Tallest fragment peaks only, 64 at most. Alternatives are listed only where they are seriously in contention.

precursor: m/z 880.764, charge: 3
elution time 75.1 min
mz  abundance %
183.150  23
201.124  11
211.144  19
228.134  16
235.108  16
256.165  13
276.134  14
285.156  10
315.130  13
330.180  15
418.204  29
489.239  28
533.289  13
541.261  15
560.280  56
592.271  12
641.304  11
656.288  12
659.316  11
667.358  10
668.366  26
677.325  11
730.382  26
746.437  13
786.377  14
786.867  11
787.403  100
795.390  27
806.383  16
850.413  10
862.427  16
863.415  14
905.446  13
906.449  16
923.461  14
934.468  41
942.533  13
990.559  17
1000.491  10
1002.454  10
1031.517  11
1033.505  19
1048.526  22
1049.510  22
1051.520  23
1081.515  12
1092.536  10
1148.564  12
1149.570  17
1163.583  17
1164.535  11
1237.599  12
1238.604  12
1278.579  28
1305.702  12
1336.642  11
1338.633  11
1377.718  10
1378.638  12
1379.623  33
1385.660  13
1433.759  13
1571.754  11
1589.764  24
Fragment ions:
- PL-CO internal, 183.150
- SL internal, 201.124
- PL internal, 211.144
- VQ internal, 228.134
- b2, 235.108
- LAA internal, 256.165
- AGGE internal, 315.130
- b3-H2O, 330.180
- y4, 418.204
- y5, 489.239
- PLTND internal, 541.261
- y6, 560.280
- PLTNDN[+0.9840] internal, 656.288
- b8-H2O, 659.316
- b8, 677.325
- y8, 730.382
- y16-H2O++, 786.377
- y16-NH3++, 786.867
- y9, 787.403
- y16++, 795.390
- b9-H2O, 806.383
- y17-H2O++, 850.413
- b10-H2O, 905.446
- b10, 923.461
- y10, 934.468
- b11-H2O, 1033.505
- y11, 1049.510
- b11, 1051.520
- b12, 1148.564
- y12, 1164.535
- y26-NH3++, 1238.604
- y13, 1278.579
- y14, 1379.623
- y16-H2O, 1571.754
- y16, 1589.764
What it could be:
- FSLAGGGSFVQPLTNDN[+0.9840]FGGLAAGGER: high, 95%
Modifications: deamidation on N17
Bonds covered: 15 of 26
Precursor neutral mass: 2639.270 Da

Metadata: The sample analysed here came from Maribacter sp. MAR_2009_72. Sample conditions: strain: MAR_2009_72 (DSM 29384); material: cells; medium: HaHa_100V with 0.3 g/L casamino acids; treatment: galactose; dose: 2 g/L; time: harvest at OD600 0.25. Protein cleavage by trypsin. Recorded with HCD fragmentation (instrument: Q Exactive HF).